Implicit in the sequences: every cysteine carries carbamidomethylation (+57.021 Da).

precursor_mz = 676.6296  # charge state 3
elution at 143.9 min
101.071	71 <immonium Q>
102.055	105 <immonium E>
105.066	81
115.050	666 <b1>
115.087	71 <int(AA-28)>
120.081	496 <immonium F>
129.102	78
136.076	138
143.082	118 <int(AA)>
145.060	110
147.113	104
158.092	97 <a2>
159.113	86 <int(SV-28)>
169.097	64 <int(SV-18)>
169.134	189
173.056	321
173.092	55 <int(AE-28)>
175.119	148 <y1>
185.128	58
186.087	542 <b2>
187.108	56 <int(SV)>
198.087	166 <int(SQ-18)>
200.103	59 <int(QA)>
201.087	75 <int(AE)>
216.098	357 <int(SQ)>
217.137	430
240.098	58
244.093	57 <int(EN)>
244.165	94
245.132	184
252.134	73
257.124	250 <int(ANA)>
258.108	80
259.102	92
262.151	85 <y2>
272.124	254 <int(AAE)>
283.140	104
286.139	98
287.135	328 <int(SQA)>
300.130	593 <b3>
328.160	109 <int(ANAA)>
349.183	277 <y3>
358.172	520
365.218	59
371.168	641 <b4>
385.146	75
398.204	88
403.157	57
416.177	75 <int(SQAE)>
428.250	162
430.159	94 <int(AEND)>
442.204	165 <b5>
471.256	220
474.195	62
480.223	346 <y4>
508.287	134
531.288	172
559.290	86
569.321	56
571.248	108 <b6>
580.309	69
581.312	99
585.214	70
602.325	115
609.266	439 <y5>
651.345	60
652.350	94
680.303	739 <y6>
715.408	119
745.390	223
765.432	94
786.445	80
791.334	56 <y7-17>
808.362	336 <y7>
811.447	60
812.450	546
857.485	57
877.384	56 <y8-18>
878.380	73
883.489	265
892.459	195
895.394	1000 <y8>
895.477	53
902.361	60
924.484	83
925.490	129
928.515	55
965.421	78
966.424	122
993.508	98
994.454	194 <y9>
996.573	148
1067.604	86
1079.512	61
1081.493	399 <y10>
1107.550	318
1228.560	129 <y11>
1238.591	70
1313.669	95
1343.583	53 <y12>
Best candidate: (carb)-AANAAENDFSVSQAEMSSR, 0.99
Elemental formula: C80H126N26O34S
Monoisotopic mass: 2026.8650 Da
Error: +0.9 ppm
Backbone bonds with an ion: 18 of 18
Source protein: ATP-binding cassette sub-family F member 1 (ABCF1, Q8NE71)
Residues: 276-294
Protein's organism: Homo sapiens
Observed mass: 2026.867 Da
Residues whose order the peaks leave open: none

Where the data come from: Species: Homo sapiens. Sample conditions: material: cells; strain: 143B.TK- and its rho0 derivative (mixed); method: SILAC labelling, Q Exactive; silac mix: rho0 cells versus parental 143B.TK- cells. The digestion used trypsin. Peptide fragmentation: HCD.